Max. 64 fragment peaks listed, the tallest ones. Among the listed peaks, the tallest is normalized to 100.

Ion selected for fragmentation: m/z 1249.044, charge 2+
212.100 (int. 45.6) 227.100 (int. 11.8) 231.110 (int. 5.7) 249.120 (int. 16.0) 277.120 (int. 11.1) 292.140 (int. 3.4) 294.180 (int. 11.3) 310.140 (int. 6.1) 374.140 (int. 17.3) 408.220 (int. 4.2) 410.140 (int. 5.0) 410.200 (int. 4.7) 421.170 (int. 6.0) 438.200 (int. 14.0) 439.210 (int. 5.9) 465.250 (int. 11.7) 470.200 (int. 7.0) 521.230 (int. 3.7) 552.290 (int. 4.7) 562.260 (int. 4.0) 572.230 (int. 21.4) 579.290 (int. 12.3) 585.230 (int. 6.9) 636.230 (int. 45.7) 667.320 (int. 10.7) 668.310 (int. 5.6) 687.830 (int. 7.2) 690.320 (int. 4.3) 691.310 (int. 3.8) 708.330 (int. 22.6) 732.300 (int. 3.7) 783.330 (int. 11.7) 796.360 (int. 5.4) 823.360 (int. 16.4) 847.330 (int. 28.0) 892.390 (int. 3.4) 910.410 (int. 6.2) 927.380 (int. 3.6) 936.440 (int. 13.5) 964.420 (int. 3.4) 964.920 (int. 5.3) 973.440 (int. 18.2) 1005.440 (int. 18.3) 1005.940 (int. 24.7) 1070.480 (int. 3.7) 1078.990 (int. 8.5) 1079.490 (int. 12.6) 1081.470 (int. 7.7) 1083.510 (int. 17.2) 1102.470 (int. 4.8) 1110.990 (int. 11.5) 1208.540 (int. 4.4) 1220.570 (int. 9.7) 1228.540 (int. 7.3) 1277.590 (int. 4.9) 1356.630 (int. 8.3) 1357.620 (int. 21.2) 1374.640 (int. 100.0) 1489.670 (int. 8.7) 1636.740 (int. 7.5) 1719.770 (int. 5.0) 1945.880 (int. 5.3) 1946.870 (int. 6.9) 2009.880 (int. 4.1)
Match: EFPNPEM(ox)FDPGHFLDENGNFK (99%)
Elemental formula: C113H153N27O36S; Order not shown by the fragments: E1-F2, P3-N4, P5-E6, F20-K21
Peaks accounted for: 249.12 a2; 277.12 b2; 292.14 int. PGH; 294.18 y2; 374.14 int. PEM(ox); 408.22 y3; 410.14 int. M(ox)FD; 438.20 int. PNPE; 439.21 int. PGHF; 465.25 y4; 470.20 b4-H2O; 552.29 int. PGHFL; 562.26 y5-NH3; 579.29 y5; 585.23 int. PNPEM(ox); 636.23 int. PEM(ox)FD; 667.32 int. PGHFLD; 687.83 y12^2; 690.32 y6-H2O; 691.31 y6-NH3; 708.33 y6; 732.30 int. PNPEM(ox)F; 823.36 y7; 892.39 y15^2; 936.44 y8; 973.44 y17-CH4SO^2; 1005.44 y17^2; 1005.94 y17^2 M+1; 1078.99 y19-CH4SO^2; 1079.49 y19-CH4SO^2 M+1; 1083.51 y9; 1102.47 b19^2; 1110.99 y19^2; 1220.57 y10; 1277.59 y11; 1356.63 y12-H2O; 1357.62 y12-NH3; 1374.64 y12; 1489.67 y13; 1636.74 y14; 1719.77 y15-CH4SO; 1945.88 y17-CH4SO; 1946.87 y17-CH4SO M+1; 2009.88 y17

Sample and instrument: Origin (species): Rattus norvegicus. Protein digestion was performed with trypsin. Note that the instrument was Q Exactive HF-X.